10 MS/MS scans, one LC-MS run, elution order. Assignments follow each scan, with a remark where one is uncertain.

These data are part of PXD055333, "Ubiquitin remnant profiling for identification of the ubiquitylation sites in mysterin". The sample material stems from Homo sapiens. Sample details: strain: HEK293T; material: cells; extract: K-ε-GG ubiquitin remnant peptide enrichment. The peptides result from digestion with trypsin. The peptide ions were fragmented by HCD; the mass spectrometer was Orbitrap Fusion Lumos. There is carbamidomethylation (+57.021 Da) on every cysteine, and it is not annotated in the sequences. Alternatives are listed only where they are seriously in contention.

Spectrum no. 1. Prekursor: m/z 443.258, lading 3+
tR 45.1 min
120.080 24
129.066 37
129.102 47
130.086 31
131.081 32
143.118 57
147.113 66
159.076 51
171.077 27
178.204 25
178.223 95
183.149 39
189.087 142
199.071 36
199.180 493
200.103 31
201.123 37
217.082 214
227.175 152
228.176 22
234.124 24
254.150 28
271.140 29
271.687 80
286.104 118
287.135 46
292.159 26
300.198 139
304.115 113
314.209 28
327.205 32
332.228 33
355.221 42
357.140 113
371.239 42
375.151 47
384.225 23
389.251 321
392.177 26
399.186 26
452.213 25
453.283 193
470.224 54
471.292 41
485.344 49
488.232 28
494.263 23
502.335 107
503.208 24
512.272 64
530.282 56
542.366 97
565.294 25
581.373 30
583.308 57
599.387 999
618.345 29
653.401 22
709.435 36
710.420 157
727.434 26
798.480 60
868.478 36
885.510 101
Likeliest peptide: LLSESAQPLK(+114.04)K
Posterior probability: 99%
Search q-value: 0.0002 | Protein's organism: Homo sapiens
Fragment annotation: 147.113 is y1 | 389.251 is y2 | 502.335 is y3 | 599.387 is y4 | 300.198 is y4(2+) | 798.480 is y6 | 885.510 is y7 | 227.175 is b2 | 314.209 is b3 | 530.282 is b5 | 129.102 is y1-H2O | 130.086 is y1-NH3 | 371.239 is y2-H2O | 581.373 is y4-H2O | 710.420 is y5-NH3 | 512.272 is b5-H2O | 583.308 is b6-H2O | 199.180 is a2 | 131.081 is internal SA-CO | 159.076 is internal SA | 189.087 is internal SE-CO | 199.071 is internal SE-H2O | 200.103 is internal AQ | 201.123 is internal LS | 217.082 is internal SE | 286.104 is internal SES-H2O | 287.135 is internal SAQ | 304.115 is internal SES | 375.151 is internal SESA | 453.283 is internal PLK(+114.04)

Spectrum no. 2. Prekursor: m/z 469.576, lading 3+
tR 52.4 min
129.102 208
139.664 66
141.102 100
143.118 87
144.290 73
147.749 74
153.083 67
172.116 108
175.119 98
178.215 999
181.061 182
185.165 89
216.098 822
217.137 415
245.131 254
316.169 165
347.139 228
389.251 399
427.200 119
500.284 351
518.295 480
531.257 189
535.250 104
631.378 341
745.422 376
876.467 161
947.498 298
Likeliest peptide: SQMLAMNIEK(+114.04)K
Posterior probability: 99%
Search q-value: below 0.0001 | Protein's organism: Homo sapiens
Fragment annotation: 389.251 is y2 | 518.295 is y3 | 631.378 is y4 | 745.422 is y5 | 876.467 is y6 | 947.498 is y7 | 216.098 is b2 | 347.139 is b3 | 531.257 is b5 | 129.102 is y1-H2O | 500.284 is y3-H2O | 217.137 is internal ML-CO | 245.131 is internal ML | 316.169 is internal MLA

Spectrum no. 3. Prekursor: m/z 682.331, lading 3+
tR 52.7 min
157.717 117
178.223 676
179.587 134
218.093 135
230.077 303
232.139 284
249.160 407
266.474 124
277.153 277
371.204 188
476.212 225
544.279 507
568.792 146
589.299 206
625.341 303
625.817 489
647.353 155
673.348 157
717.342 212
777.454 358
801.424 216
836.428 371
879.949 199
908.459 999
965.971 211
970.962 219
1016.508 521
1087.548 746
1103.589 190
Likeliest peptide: NDGSAERPYFMSSTLK(+114.04)K
Posterior probability: 65%
Alternative assignments: NDGSAERPYFMSSTLKK(+114.04) (confidence 25%)
Too few site-determining ions to place the modification firmly.
Protein's organism: Homo sapiens
Fragment annotation (first sequence): 777.454 is y6 | 836.428 is y13(2+) | 879.949 is y14(2+) | 908.459 is y15(2+) | 965.971 is y16(2+) | 230.077 is b2

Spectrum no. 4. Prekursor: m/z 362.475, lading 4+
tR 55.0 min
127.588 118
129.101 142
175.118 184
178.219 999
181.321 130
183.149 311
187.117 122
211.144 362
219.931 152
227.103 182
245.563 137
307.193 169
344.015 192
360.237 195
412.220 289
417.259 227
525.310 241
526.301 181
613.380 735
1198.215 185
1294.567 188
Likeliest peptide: KGPELPLVPVK(+114.04)R
Posterior probability: 90%
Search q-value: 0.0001 | Protein's organism: Homo sapiens
Fragment annotation: 175.118 is y1 | 417.259 is y2 | 613.380 is y4 | 307.193 is y4(2+) | 412.220 is b4 | 525.310 is b5

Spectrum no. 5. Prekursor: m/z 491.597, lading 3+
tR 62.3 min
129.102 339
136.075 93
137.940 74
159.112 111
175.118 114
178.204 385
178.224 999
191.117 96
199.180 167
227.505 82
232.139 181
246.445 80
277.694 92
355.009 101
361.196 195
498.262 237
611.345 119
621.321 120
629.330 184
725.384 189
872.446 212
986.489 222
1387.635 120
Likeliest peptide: KSTGLNFNLHWR
Posterior probability: 99%
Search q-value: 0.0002 | Protein's organism: Homo sapiens
Fragment annotation: 175.118 is y1 | 361.196 is y2 | 498.262 is y3 | 611.345 is y4 | 725.384 is y5 | 872.446 is y6 | 986.489 is y7 | 629.330 is y10(2+)

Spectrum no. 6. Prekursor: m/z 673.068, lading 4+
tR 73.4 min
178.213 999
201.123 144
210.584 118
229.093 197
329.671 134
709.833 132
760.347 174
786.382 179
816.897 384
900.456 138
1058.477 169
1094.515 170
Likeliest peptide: NNLCPSGSNIISNLFK(+114.04)EDCHQK
Posterior probability: 50%
Alternative assignments: NNLCPSGSNIISNLFKEDCHQK(+114.04) (confidence 5%)
Too few site-determining ions to place the modification firmly.
Fragment annotation (first sequence): 1058.477 is y7 | 760.347 is y11(2+) | 816.897 is y12(2+) | 1094.515 is y18(2+) | 229.093 is b2

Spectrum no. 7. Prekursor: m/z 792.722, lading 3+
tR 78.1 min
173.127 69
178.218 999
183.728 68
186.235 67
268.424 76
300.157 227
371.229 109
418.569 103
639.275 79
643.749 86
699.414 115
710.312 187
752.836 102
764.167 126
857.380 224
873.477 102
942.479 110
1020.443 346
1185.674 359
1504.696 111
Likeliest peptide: VTYK(+114.04)APVPTGEVYFADSFDR
Posterior probability: 90%
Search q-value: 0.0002 | Protein's organism: Homo sapiens
Fragment annotation: 639.275 is y5 | 710.312 is y6 | 857.380 is y7 | 1020.443 is y8 | 873.477 is b7 | 173.127 is a2

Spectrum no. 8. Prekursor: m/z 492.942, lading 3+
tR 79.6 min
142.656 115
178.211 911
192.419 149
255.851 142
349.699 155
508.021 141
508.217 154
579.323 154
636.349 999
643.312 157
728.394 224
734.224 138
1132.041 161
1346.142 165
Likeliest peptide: LK(+114.04)WWIGYLQR
Posterior probability: 90%
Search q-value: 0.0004 | Protein's organism: Homo sapiens
Fragment annotation: 579.323 is y4 | 636.349 is y5 | 728.394 is b4

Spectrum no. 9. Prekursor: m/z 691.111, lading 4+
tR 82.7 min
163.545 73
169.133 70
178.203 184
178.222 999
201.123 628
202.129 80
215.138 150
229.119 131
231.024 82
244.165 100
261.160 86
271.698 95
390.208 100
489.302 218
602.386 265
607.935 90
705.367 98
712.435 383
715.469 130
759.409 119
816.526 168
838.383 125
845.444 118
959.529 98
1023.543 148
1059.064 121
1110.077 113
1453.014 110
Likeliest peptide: DLSDLTAQAK(+114.04)SRDEETATIITQLK
Posterior probability: 90%
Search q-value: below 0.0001 | Protein's organism: Homo sapiens
Fragment annotation: 489.302 is y4 | 602.386 is y5 | 715.469 is y6 | 816.526 is y7 | 759.409 is y13(2+) | 1023.543 is y17(2+) | 1059.064 is y18(2+) | 229.119 is b2 | 201.123 is a2

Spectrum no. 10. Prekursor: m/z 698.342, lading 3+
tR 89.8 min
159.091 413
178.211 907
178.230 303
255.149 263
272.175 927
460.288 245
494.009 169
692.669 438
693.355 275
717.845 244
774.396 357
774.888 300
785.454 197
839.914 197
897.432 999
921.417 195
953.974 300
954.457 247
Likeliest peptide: WLDMLNNWDKWMAKK(+114.04)
Posterior probability: 45%
Alternative assignments: WLDMLNNWDKWMAK(+114.04)K (confidence 40%)
Too few site-determining ions to place the modification firmly.
Protein's organism: Homo sapiens
Fragment annotation (first sequence): 460.288 is y3 | 717.845 is y10(2+) | 774.396 is y11(2+) | 839.914 is y12(2+) | 897.432 is y13(2+) | 953.974 is y14(2+) | 272.175 is a2 | 692.669 is p-NH3(3+) | 159.091 is imm. W